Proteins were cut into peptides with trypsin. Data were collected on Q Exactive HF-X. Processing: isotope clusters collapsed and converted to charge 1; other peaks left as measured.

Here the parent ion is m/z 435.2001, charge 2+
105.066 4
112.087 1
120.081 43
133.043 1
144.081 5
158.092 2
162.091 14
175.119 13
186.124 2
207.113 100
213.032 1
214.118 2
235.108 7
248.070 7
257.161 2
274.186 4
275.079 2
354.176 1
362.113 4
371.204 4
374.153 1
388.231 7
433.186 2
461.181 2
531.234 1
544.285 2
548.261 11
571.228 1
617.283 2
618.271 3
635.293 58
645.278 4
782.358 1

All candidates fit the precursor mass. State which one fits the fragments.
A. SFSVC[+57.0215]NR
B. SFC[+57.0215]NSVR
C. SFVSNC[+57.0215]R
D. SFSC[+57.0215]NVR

Option D, SFSC[+57.0215]NVR. Per candidate, the matched b and y ions number 5 for A, 5 for B, 4 for C and 7 for D.

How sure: secure, 99%
Peaks accounted for: 175.119 -> y1 +R | 274.186 -> y2 +V | 388.231 -> y3 +N | 548.261 -> y4 +C[+57.0215] | 635.293 -> y5 +S | 782.358 -> y6 +F | 235.108 -> b2 +SF | 158.092 -> y1-NH3 | 257.161 -> y2-NH3 | 371.204 -> y3-NH3 | 531.234 -> y4-NH3 | 617.283 -> y5-H2O | 618.271 -> y5-NH3 | 207.113 -> a2 | 186.124 -> internal-NV-CO | 214.118 -> internal-NV | 248.070 -> internal-SC[+57.0215] | 275.079 -> internal-C[+57.0215]N | 362.113 -> internal-SC[+57.0215]N | 461.181 -> internal-SC[+57.0215]NV | 112.087 -> R-NH3 immonium | 120.081 -> F immonium | 133.043 -> C(cam) immonium